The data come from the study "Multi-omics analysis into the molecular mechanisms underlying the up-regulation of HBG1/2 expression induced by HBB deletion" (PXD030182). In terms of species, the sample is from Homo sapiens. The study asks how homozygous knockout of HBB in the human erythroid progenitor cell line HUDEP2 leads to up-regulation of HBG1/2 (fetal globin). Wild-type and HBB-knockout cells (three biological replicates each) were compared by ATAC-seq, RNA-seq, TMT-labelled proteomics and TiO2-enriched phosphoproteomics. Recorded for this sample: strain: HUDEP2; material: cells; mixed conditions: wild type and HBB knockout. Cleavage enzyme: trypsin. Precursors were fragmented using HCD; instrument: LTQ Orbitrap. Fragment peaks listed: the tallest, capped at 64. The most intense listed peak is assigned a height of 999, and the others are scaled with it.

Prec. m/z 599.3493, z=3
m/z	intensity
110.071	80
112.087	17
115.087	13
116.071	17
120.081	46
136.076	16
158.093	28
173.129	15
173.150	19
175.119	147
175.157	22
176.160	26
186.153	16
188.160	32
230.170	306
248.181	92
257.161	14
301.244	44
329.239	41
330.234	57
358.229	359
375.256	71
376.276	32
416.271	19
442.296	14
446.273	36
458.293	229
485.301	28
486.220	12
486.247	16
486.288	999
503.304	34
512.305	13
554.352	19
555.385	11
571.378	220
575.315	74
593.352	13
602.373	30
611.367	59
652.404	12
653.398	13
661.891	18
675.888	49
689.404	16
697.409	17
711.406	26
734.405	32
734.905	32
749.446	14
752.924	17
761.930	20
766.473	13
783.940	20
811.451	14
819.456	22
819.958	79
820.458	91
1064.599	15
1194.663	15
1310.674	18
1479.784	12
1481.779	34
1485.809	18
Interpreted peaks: 230.170 (whole tag); 175.119 (y1); 575.315 (y5); 611.367 (b7++); 675.888 (b8++); 120.081 (Imm-F); 301.244 (a1); 329.239 (b1); 446.273 (y4); 503.304 (b3); 734.905 (y11++ iso1); 734.405 (y11++); 602.373 (b4); 158.093 (y1-NH3); 711.406 (b9++); 761.930 (b10++); 416.271 (b2); 112.087 (Imm-R-NH3); 752.924 (b10-H2O++); 1194.663 (y8); 749.446 (b5); 257.161 (y2-NH3)
Suggested sequence: [TMT6plex]-VSSVFK[TMT6plex]DEATVR, probability 0.99
Modifications: a TMT 6/10/11-plex tag on the N-terminus and a TMT 6/10/11-plex tag on K6
Formula: C74[13C]8H136N18[15N]2O24
Theoretical neutral mass: 1795.0245 Da
Error: +0.8 ppm
Cleavages seen: 10 of 11
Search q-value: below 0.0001
Source protein: Ran GTPase-activating protein 1 (RANGAP1, P46060)
Location: 476-487
Species: Homo sapiens
Measured neutral mass: 1795.026 Da
Residues whose order the peaks leave open: K6-D7